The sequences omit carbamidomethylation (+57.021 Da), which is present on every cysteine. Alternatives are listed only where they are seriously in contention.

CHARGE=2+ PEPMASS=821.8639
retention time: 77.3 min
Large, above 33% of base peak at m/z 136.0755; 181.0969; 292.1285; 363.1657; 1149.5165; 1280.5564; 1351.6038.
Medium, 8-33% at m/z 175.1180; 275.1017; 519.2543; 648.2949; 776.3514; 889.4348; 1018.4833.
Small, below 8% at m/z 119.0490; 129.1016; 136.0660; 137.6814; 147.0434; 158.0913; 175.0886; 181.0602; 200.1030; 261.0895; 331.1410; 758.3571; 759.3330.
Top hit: YQAMMELQETNER (confidence 99%)
Monoisotopic mass: 1641.7127 Da | Error: +0.3 ppm | Share of listed intensity explained: 86% | Bonds covered: 9 of 12 | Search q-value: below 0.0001 | Neutral mass: 1641.713 Da | Order not shown by the fragments: Y1-Q2, T10-E12
Peak identities:
| m/z | ion |
|---|---|
| 175.1180 | y1 |
| 519.2543 | y4 |
| 648.2949 | y5 |
| 776.3514 | y6 |
| 889.4348 | y7 |
| 1018.4833 | y8 |
| 1149.5165 | y9 |
| 1280.5564 | y10 |
| 1351.6038 | y11 |
| 292.1285 | b2 |
| 363.1657 | b3 |
| 158.0913 | y1-NH3 |
| 275.1017 | b2-NH3 |
| 200.1030 | int(QA) |
| 261.0895 | int(ME) |
| 331.1410 | int(QAM) |
| 136.0755 | immonium Y |

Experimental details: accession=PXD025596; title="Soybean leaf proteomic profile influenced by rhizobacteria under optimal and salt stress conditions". Sample: Glycine max. Sample details: material: leaf; setting: growth chamber, vermiculite; time: 28 days after planting. Protease for the digest: trypsin. MS/MS acquired on Q Exactive HF.